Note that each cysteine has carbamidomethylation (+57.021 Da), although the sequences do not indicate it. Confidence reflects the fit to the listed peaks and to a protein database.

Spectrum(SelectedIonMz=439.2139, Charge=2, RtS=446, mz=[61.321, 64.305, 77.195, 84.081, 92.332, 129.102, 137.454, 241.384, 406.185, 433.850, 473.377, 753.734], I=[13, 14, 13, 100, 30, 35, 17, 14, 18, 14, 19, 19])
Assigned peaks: 406.19 (y3+); 84.08 (K-NH3 immonium)
Possible peptides:
#1 KDDICAR, 60%
Observed mass: 876.413 Da

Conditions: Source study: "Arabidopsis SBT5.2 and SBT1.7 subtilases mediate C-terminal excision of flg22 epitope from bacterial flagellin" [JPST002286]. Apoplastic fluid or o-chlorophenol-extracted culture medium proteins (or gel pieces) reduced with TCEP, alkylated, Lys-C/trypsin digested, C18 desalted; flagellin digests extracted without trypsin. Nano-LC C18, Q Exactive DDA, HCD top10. Experimental condition: organism: Arabidopsis thaliana; strain: Columbia; material: native 2D gel piece of submerged culture medium; genotype: wild type; medium: B5 liquid medium with 1% sucrose; extract: in-gel Lys-C/trypsin digest. Digested with trypsin. How were the spectra acquired? On Q Exactive, using HCD.